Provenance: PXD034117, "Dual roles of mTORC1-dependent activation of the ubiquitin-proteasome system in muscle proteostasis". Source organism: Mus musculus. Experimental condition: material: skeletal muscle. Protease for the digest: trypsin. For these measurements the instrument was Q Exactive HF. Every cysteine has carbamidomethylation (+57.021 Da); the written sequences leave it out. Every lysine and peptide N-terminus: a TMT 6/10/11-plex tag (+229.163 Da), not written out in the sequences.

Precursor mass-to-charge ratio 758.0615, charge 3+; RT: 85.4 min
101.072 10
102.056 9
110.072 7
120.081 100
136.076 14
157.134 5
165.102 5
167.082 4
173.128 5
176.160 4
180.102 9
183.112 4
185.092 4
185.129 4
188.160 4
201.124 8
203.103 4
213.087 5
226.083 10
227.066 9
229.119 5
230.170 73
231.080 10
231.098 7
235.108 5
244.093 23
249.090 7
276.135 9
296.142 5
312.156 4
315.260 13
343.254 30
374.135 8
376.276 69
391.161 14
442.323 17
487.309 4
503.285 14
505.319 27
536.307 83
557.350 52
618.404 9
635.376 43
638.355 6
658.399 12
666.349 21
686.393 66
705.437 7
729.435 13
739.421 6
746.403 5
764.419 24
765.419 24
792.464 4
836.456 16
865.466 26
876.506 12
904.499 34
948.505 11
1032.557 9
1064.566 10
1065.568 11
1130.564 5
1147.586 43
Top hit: LVDEAFQDLM[Oxidation]TEVCK, probability 0.99
Elemental formula: C93[13C]8H164N20[15N]2O32S2 | Precursor mass error: +4.1 ppm | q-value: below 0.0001 | Protein: Myomesin-1 (Myom1, Q62234) | Organism: Mus musculus
Fragment annotation:
imm Q: 101.07
imm E: 102.06
imm F: 120.08
internal DL-CO: 201.12
internal TE-CO: 203.10
internal TE-H2O: 213.09
internal DL: 229.12
whole tag: 230.17
internal M[Oxidation]T-H2O: 231.08
internal TE: 231.10
internal QD: 244.09
internal M[Oxidation]T: 249.09
internal FQ: 276.14
a1: 315.26
b1: 343.25
y1: 376.28
internal FQD: 391.16
b2: 442.32
y2: 536.31
b3: 557.35
y3: 635.38
a4: 658.40
b4: 686.39
b5-H2O: 739.42
y4-H2O: 746.40
y4: 764.42
y5: 865.47
a6: 876.51
b6: 904.50
y6-CH4SO: 948.51
b7: 1032.56
b8-NH3: 1130.56
b8: 1147.59